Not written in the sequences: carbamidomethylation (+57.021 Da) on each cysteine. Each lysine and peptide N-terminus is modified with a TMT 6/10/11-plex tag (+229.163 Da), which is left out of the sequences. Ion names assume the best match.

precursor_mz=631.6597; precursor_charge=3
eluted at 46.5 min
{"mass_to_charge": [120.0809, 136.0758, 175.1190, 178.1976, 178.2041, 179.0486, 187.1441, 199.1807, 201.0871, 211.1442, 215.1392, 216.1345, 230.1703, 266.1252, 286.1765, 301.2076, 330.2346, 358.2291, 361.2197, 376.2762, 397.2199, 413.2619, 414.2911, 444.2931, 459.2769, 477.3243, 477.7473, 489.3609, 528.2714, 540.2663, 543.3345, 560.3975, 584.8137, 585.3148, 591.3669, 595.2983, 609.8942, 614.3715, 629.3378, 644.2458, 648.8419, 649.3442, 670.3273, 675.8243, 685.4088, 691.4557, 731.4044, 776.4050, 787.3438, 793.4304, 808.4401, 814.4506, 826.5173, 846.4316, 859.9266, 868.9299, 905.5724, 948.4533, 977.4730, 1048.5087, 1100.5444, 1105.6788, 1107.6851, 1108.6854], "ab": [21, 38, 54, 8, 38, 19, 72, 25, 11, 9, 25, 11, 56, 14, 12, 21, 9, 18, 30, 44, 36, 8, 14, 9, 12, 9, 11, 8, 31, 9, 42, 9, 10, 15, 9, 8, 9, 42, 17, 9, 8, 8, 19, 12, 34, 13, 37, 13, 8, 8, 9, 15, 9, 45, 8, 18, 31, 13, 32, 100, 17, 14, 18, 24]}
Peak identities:
mz,ion
175.1190,y1 +R
793.4304,y6
397.2199,y6^2
540.2663,y9^2 +NGD
675.8243,y12^2 +AAE
301.2076,b1 +A
414.2911,b2 +I
543.3345,b3 +E
614.3715,b4 +A
685.4088,b5 +A
814.4506,b6 +E
1100.5444,b9 +NGD
859.9266,b14^2
413.2619,y3-NH3
629.3378,y5-NH3
776.4050,y6-NH3
948.4533,y8-NH3
120.0809,imm. F
230.1703,whole tag
Candidate sequences:
1. AIEAAENGDFSEVRR, firm, 99%
Molecular formula: C77[13C]4H130N23[15N]O28
Theoretical neutral mass: 1891.9591 Da
Share of listed intensity explained: 32%
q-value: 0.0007
Protein: Protein adenylyltransferase SelO, mitochondrial (Selenoo, Q9DBC0)
Taxon: Mus musculus

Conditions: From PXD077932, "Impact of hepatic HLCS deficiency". The sample was sourced from Mus musculus. Sample details: run type: fraction series; material: liver; genotype: Hlcs floxed; time: 24 h fasted; tmt mix: eGFP-injected control and iCre-injected Hlcs liver knockout; fraction: 9. Digestion protease: trypsin. The instrument was Orbitrap Fusion Lumos, and the fragmentation method was HCD.